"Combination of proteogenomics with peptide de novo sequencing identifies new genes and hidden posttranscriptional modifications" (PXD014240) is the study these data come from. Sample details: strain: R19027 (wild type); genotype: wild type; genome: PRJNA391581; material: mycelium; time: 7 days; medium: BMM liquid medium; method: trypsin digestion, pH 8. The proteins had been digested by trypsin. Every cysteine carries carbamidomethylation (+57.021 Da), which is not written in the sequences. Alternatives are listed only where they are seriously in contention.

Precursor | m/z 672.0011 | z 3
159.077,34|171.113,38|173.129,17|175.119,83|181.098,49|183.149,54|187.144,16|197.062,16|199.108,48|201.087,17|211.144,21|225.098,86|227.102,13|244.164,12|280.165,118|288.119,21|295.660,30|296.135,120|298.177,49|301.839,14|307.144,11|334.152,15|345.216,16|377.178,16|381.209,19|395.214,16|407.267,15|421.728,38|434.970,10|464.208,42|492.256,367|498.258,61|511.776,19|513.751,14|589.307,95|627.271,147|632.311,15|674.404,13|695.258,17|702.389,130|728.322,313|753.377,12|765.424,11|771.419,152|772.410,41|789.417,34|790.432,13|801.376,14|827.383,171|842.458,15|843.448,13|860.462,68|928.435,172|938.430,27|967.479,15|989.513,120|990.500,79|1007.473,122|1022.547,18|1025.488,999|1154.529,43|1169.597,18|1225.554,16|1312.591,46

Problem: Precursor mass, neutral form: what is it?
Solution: It comes to 2012.981 Da, via (m/z − 1.00728) × 3.

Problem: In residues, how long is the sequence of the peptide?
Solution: It has 19 residues.

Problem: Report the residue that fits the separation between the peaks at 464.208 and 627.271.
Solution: That is a gap of 163.063, so it matches tyrosine (Y) (residue mass 163.063).

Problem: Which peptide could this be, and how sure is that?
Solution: SHAPVPISAEPTVTYSSDR - 99%

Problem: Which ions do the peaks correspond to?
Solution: 1025.49 [y9]; 492.26 [b5]; 728.32 [y6]; 928.44 [y8]; 827.38 [y7]; 771.42 [b8-H2O]; 627.27 [y5]; 702.39 [b7]; 1007.47 [y9-H2O]; 296.14 [b3]; 989.51 [b10]; 280.17 [internal PIS-H2O]; 589.31 [b6]; 225.10 [b2]; 175.12 [y1]; 860.46 [b9]; 498.26 [internal PISAE]; 183.15 [internal PI-CO]; 181.10 [internal PT-H2O]; 298.18 [internal PIS]; 199.11 [internal PT]; 1312.59 [y12]; 1154.53 [y10]; 464.21 [y4]; 171.11 [internal PT-CO]; 421.73 [b9-H2O^2]; 159.08 [internal SA]; 789.42 [b8]; 288.12 [internal SAE]; 211.14 [internal PI]; 1169.60 [b12-H2O]; 201.09 [internal AE]; 377.18 [y3]; 1225.55 [y11]; 395.21 [b8^2]; 842.46 [b9-H2O]; 407.27 [internal PVPI]; 227.10 [internal EP]

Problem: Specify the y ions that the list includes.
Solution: y1, y3, y4, y5, y6, y7, y8, y9, y10, y11 and y12.